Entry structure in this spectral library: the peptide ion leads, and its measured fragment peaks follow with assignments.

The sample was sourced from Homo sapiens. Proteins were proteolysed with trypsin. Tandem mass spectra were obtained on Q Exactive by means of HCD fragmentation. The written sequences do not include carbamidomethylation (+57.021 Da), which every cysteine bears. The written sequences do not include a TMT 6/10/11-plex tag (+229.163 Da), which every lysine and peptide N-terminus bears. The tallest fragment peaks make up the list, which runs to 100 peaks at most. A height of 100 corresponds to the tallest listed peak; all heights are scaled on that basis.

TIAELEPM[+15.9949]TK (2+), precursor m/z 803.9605
120.0809,2
136.0759,5
138.0550,2
158.1361,1
175.1193,2
176.1598,11
181.0973,3
188.1597,7
198.0875,2
216.0979,1
219.1546,2
229.1672,2
230.1703,82 whole tag
241.0931,1
246.1558,3
248.1811,12
273.2124,2
287.1921,7
289.0968,2
301.2435,3
303.2232,17 a1
309.3830,1
313.2076,5
314.1711,3 int. IAE
315.2592,5
331.2180,47 b1
343.2549,7
359.2480,2 y1-17
376.2759,42 y1
392.2229,2
400.2747,2
403.2321,1
416.3076,10 a2
426.2907,3 b2-18
444.3022,32 b2
447.3146,2
460.2967,3 y2-17
477.3240,22 y2
478.5688,1
485.2932,5
487.3434,5 a3
500.2856,9
505.2818,2
512.3047,3
515.3398,28 b3
530.3507,7
560.3621,5 y3-64
564.2821,2
572.3977,1
616.3854,10 a4
625.3854,3
629.3823,7
639.4052,2
644.3824,52 b4
657.3560,3
657.4139,82 y4-64
668.3466,5
687.8360,1
694.1060,2
721.4105,15 y4
729.4681,6 a5
737.4145,2
744.4612,3
749.9406,2
750.4503,7
757.4672,33 b5
762.9550,8
768.4434,2
769.4562,2
771.9609,100 parent-64^2+
782.4321,2
786.4573,13 y5-64
795.4508,3 parent-17^2+
796.4429,2
796.9492,5
850.4540,6 y5
858.5153,10 a6
859.0555,2
868.4928,3 b6-18
886.5091,50 b6
899.5380,8 y6-64
983.5593,2 b7
983.7178,2
1028.5836,7 y7-64
1061.2408,2
1081.6111,2
1099.6276,10 y8-64
1102.3586,2
1212.7031,5 y9-64
1213.7092,6 y9-64 isotope
1228.6545,2
1264.6221,2
1265.6377,3
1313.7524,2
1367.7782,3
1368.7906,5
1385.7893,23
1386.7883,25
1449.7759,2
1450.7853,5
Reliability: 99%

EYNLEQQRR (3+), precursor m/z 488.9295
120.0810,2
136.0758,28 immonium Y
157.1083,4 y1-18
158.0924,8 y1-17
172.0603,5
174.0666,2
175.1191,58 y1
183.1127,7
186.1526,2
188.1595,5
204.0972,2
212.1032,4
230.1702,43 whole tag
233.0920,2
238.6386,4
239.1134,2
240.0972,5
247.6210,5
248.1808,61
268.1399,2
276.6540,2
278.1138,9 int. YN
285.1661,5 int. QR
285.6579,2 y4-17^2+
294.1721,16 y4^2+
297.1673,2
314.1941,10 y2-17
331.2182,13 y2
352.6945,2
359.2130,49 b1
368.1562,2
376.2762,11
376.5883,4
382.2176,2
385.9202,2
396.1991,2
407.2161,2
413.2254,6 int. QQR
415.2355,4 y6^2+
425.2250,6
425.6107,5
431.2358,6
434.9443,2
442.2518,14 y3-17
447.2479,3
459.2773,2 y3
461.2453,2
463.7432,4 y7-17^2+
472.2556,4 y7^2+
473.2893,2
483.5898,10
492.2671,4
494.2816,13 a2
504.2638,4 b2-18
510.2794,2
522.2767,54 b2
523.3435,2
527.3044,6
528.2915,2
532.8300,2
536.2602,2
539.3028,4
542.2687,4 int. EQQR
552.2978,4
553.2847,14
554.2905,17
560.2783,2
570.3110,33 y4-17
587.3360,7 y4
591.3001,2
608.3245,18 a3
609.8012,2
618.3067,5 b3-18
632.3284,2
636.3196,100 b3
637.3775,2
645.8201,6
647.3217,6
653.8280,5
654.3275,17
654.8342,31
664.3148,5
674.3582,4
681.3451,10
682.3331,2
699.3536,23 y5-17
709.3400,2
721.4100,9 a4
749.4036,21 b4
812.4391,8 y6-17
822.4212,4
850.4504,2 a5
861.4184,2 b5-17
878.4481,12 b5
926.4779,2 y7-17
927.4802,4
950.4598,2
1089.5419,5 y8-17
1135.5477,2
1151.5560,4
Reliability: 99%

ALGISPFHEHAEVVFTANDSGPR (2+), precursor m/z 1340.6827
138.0547,13
158.3737,4
182.0778,5
194.1641,5
204.0864,9
222.7871,5
230.1697,10 whole tag
238.6901,6
255.1443,10 y2-17
267.1071,9 int. HE
273.2116,9 a1
293.6070,6
301.2072,43 b1
306.0535,6
320.1349,6
320.5336,6
329.1924,7 y3
414.2915,14 b2
416.2246,100 y4
430.5655,6
447.1762,8
470.3098,9
471.3135,68 b3
513.8992,7
556.4007,12 a4
584.3940,48 b4
653.4181,10 b5-18
671.4271,55 b5
759.8996,10 b12^2+
915.5532,11 b7
964.4464,15 y9
1003.1805,9
1048.9840,9 y19^2+
1052.6027,9 b8
1089.0725,8
1162.5874,12 y11
1181.6497,12 b9
1331.6753,10 parent-18^2+
1362.6520,15 y13
1482.7098,9 y14-17
1499.7207,38 y14
1518.7877,13 b12
1538.2635,9
1558.9618,24
1628.7610,29 y15
1756.8085,12
1765.8093,26 y16
2009.9335,11 y18
2265.1814,14 b19
2343.7170,10
Reliability: 99%

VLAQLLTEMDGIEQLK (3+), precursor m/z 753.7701
120.0808,4
143.1178,4 int. GI-28
159.0918,2
167.0812,3
171.1125,2 int. GI
173.1496,2
185.0921,2
188.1594,2
197.1283,9 int. LT-18
199.1804,2
200.1029,2 int. AQ
203.1025,5 int. TE-28
212.1028,4
213.0871,3 int. TE-18
215.0846,2
215.1387,4 int. LT
230.1698,28 whole tag
231.0971,10 int. TE
240.0974,5 int. EQ-18
240.1336,2
241.0810,2
243.0793,3
243.1334,2 int. IE
244.1651,4
247.0742,3 int. MD
247.1283,3
248.1802,2
257.1823,2
258.1077,3 int. EQ
265.6960,1
286.1391,2 int. DGI
293.0952,3
298.1761,2
300.2068,3
301.2433,7 a1
304.0958,6 int. MDG
310.2120,7
321.2122,11
325.1865,3
326.1713,3 int. LTE-18
329.2382,17 b1
331.2534,1
344.1809,9 int. LTE
358.1057,3
359.2486,2 y1-17
371.1742,2
375.2715,3
376.2750,75 y1
377.7541,12
389.1852,2
402.2257,2
414.3271,2 a2
415.1271,2
434.2968,5
437.7441,2
442.3221,22 b2
453.2442,2
459.1530,2
475.8146,11
477.1640,3 int. TEMD
484.8197,9
489.3591,44 y2
513.3592,31 b3
526.3379,4
530.3860,9
534.1862,2
540.3356,5
543.3718,2
599.4088,3 y3-18
600.3906,10 y3-17
613.4230,7 a4
614.4078,3
617.4177,25 y3
640.4156,4
641.4174,100 b4
711.4227,3
726.5077,6
728.4500,9 y4-18
729.4413,5
737.4766,3 b5-17
745.4597,2
746.4601,40 y4
839.5912,3 a6
856.5088,5
859.5457,5 y5
867.5854,27 b6
874.4821,3
916.5659,12 y6
924.6043,2
950.6223,8 b7-18
955.5751,4
968.6324,10 b7
1031.5919,10 y7
1068.6594,5
1079.6642,6 b8-18
1097.6733,8 b8
1162.6317,3 y8
1343.7393,3 b10
1392.7166,1 y10
1400.7628,4 b11
Reliability: 99%

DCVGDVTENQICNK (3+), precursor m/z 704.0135
120.0810,1
132.0766,3
133.0428,5 immonium C(cam)
136.0760,2
168.0657,2
173.1286,1 int. VT-28
173.1494,1
183.1128,3 int. VT-18
184.0715,1
186.1533,1
188.1597,2
198.0871,1
201.1231,2 int. VT
203.1026,5 int. TE-28
209.0559,2
213.0873,2 int. TE-18
226.0824,13 int. EN-18
229.1674,2
230.1702,48 whole tag
231.0976,6 int. TE
243.1087,8 int. NQ
244.0926,1 int. EN
248.1808,9
273.2126,2
288.6539,7
293.1610,2
298.1399,2 int. DVT-18
302.6511,2
313.2441,3
316.1503,1 int. DVT
317.1655,2 y3-17^2+
317.2019,2 a1
325.6779,2 y3^2+
330.2709,3
331.1628,2
337.1138,2
345.1976,10 b1
356.1919,2 int. NQI
376.2752,27 y1
386.2589,1
388.6756,1
405.1754,2
414.2202,1
427.7495,2
456.1734,2
473.2904,6 y2-17
477.2335,3 a2
479.7296,12
488.7336,8
490.3187,30 y2
498.2265,1
501.2862,2
505.2283,20 b2
530.2525,4
576.3015,7 a3
589.3071,1
604.2969,18 b3
633.3235,6 y3-17
650.3492,73 y3
660.3333,2
661.3176,10 b4
664.3979,6
672.4037,2
674.3035,2
677.4045,2
678.3416,2
683.0640,2
688.4580,2
696.3986,2
700.9191,1
715.3740,1
721.3676,2
763.4337,23 y4
775.3411,3
776.3444,100 b5
810.4391,2
847.4161,2 a6
866.0715,2
875.4105,25 b6
932.4363,2
958.4499,11 b7-18
976.4628,9 b7
1005.5336,3 y6
1077.5099,2 a8
1105.5031,7 b8
1219.5500,6 b9
1247.9501,2
1248.7076,1
1250.6989,4
1252.7150,2
1253.7102,3
1254.7012,8
1347.6062,2 b10
1348.6302,2
1625.3528,2
1835.3157,2
1906.8936,2
Reliability: 99%

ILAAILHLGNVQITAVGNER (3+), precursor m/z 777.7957
120.0811,14
136.0758,8
159.0918,6
171.1127,2 int. LG
175.1191,19 y1
183.1491,3
197.1286,7 int. IT-18
211.1441,3
215.1393,20 int. IT
223.1554,9 int. LH-28
225.1239,2
228.1344,3 int. VQ
230.1704,49 whole tag
248.1806,27
251.1503,17 int. LH
258.1082,2
271.1283,2
285.1560,6 int. LGN
315.2595,8 a1
326.1719,2
343.2543,16 b1
376.2543,2
376.2762,37
396.2210,3
401.1790,3 y3-17
447.3130,10
456.3385,21 b2
458.1982,7 y4-17
471.2201,2
474.3324,2
475.2267,7 y4
480.7706,3
481.3240,30 b7^2+
508.9544,2
514.2991,2
518.3505,6
523.3452,6
523.8676,2
527.3761,33 b3
537.8655,9 b8^2+
545.2520,2
551.8117,7
557.2669,3 y5-17
559.3271,6
566.3774,8 b9^2+
570.4199,3 a4
574.2936,6 y5
587.3307,3
597.4114,2
598.4132,85 b4
609.3987,7
619.3987,8
623.3984,20 b10^2+
624.3922,2
633.3783,3
642.3754,3
643.8718,7
645.3336,12 y6
658.9324,2
672.4106,3
672.9343,16 b11^2+
673.4160,6
683.5015,8 a5
684.4048,3
710.4996,2
711.4971,100 b5
712.4046,3
721.3872,2
727.4899,2
736.9598,6 b12^2+
741.4347,2
746.3787,24 y7
759.4433,3
783.3922,6
790.4309,6
791.4319,7
823.5800,5
824.5818,81 b6
827.4625,2
859.4642,17 y8
888.4871,2
889.4944,3
953.4910,2
970.4985,7 y9-17
987.5203,25 y9
997.5080,8
1016.5489,3
1026.5757,3
1086.5895,8 y10
1130.6210,2
1200.6333,12 y11
1240.6285,2 y12-17
1257.6560,42 y12
1353.7261,3
1370.7412,26 y13
1465.2797,2
1507.7971,5 y14
1543.6927,2
1818.3225,2
2038.1063,3
Reliability: 99%